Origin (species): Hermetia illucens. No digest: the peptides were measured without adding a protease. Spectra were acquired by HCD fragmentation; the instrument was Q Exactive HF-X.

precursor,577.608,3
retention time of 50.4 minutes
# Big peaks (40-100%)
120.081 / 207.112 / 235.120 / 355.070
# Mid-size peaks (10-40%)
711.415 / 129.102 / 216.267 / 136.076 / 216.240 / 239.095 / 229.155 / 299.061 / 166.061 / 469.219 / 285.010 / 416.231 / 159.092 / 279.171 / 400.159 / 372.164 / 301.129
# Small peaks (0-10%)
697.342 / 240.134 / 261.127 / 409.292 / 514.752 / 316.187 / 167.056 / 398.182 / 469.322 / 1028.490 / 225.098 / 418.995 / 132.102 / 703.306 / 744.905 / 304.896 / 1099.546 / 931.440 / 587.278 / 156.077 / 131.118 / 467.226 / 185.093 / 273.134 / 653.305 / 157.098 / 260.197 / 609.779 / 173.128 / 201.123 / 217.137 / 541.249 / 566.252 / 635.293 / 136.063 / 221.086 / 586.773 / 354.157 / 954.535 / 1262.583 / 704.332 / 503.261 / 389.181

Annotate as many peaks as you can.
132.10 -> y1; 279.17 -> y2; 416.23 -> y3; 503.26 -> y4; 697.34 -> y6; 931.44 -> y8; 1028.49 -> y9; 514.75 -> y9^2; 1099.55 -> y10; 1262.58 -> y11; 467.23 -> y12^3; 469.22 -> b4; 207.11 -> a2; 372.16 -> int HYA; 389.18 -> int PSFG; 398.18 -> int PHY; 653.31 -> int PHYAPS; 120.08 -> Imm-F; 136.08 -> Imm-Y

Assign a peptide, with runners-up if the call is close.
{"SFPHYAPSFGHSHFL": "99%"}